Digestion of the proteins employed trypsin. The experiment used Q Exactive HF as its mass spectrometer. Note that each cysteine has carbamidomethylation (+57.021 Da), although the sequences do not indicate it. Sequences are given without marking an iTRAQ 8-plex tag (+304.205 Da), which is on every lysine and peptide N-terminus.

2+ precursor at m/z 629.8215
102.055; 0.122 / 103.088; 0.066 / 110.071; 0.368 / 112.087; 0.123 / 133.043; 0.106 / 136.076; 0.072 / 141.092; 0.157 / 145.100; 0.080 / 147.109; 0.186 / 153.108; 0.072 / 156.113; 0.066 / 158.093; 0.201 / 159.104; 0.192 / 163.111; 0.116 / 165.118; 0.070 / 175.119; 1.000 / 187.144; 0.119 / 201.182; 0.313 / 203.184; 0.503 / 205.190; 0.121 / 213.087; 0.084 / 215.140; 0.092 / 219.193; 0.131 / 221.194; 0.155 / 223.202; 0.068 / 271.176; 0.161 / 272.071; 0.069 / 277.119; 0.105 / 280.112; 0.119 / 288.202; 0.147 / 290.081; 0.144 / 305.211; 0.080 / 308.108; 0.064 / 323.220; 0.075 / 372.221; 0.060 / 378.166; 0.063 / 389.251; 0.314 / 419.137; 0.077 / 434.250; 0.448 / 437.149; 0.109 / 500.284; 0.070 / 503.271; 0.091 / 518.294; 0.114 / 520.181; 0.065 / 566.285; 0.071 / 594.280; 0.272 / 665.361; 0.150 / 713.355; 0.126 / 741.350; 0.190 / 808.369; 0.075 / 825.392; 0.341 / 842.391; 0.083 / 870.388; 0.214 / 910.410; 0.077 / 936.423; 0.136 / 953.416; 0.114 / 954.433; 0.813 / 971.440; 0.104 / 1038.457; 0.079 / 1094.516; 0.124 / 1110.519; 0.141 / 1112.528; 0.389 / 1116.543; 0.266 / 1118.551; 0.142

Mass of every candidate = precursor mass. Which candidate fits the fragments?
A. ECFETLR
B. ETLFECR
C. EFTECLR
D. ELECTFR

A, which is ECFETLR. b and y ions with a match: 11 for A, 3 for B, 5 for C and 3 for D.

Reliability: high
What each peak is: 102.055 is immonium E, 112.087 is immonium R-NH3, 133.043 is immonium C(cam), 158.093 is y1-NH3+, 175.119 is y1+, 271.176 is y2-NH3+, 288.202 is y2+, 305.211 is intact tag, 372.221 is y3-NH3+, 378.166 is int(FET), 389.251 is y3+, 419.137 is int(CFE-H2O), 434.250 is b1+, 437.149 is int(CFE), 500.284 is y4-H2O+, 518.294 is y4+, 566.285 is a2+, 594.280 is b2+, 665.361 is y5+, 713.355 is a3+, 741.350 is b3+, 808.369 is y6-NH3+, 825.392 is y6+, 870.388 is b4+, 953.416 is b5-H2O+, 971.440 is b5+